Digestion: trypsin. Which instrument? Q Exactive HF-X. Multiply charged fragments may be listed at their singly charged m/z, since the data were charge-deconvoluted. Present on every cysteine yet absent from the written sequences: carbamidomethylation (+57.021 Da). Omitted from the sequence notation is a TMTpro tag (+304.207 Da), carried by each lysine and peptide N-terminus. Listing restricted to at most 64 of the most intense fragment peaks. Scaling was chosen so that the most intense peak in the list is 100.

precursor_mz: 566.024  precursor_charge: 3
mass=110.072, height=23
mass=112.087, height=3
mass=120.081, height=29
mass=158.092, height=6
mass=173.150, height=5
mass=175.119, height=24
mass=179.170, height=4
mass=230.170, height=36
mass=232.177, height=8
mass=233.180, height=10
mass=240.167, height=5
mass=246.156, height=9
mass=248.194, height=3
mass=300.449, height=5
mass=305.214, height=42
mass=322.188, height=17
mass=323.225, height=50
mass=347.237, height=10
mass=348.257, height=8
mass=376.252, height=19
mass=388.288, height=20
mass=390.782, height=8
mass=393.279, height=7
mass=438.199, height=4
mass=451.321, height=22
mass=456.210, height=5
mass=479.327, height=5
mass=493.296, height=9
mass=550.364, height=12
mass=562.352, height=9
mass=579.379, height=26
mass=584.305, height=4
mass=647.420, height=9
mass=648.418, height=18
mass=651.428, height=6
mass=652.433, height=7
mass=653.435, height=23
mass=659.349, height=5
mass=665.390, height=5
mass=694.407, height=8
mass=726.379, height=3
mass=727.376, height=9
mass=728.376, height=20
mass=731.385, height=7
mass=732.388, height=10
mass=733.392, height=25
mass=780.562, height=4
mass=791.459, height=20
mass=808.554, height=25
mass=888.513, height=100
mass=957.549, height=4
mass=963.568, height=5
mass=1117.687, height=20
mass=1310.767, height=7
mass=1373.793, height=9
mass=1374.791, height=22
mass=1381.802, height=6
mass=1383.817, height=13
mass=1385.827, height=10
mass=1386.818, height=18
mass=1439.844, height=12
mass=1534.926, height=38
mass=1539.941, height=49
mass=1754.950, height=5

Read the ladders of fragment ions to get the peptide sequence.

The neutral mass of the precursor (m/z 566.024, 3+) is 1695.050 Da.

y ions read from the C-terminal end; the starting point is water plus a proton (19.018):
y1 451.321: +432.303 = K(+304.21)
y2 579.379: +128.058 = Q
y3 694.407: +115.028 = D
y4 791.459: +97.052 = P
y5 888.513: +97.054 = P
From the end of the y ladder to the whole peptide (MH+): 807.54 = perhaps A + K(+304.21), after taking off the terminal +304.21 (order unknown)

b series, N-terminal residue first, counted from a proton (1.007):
b1 376.252: +375.245 = A with the terminal +304.21
b2 808.554: +432.302 = K(+304.21)
b ion 1117.687: +309.133 = a gap, not read here
End of the b ladder to MH+ - H2O: 560.36 = perhaps K(+304.21) + Q (order unknown)

Match = AKPPDQK, mass (calc.) = 1695.050 Da.

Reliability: confident, 99%
Peak labels:
888.513 → y(5)
305.214 → tag ion
579.379 → y(2)
808.554 → b(2)
451.321 → y(1)
791.459 → y(4)
1117.687 → b(5)
376.252 → b(1)
562.352 → y(2)-NH3
694.407 → y(3)
348.257 → a(1)
438.199 → int. PPDQ
780.562 → a(2)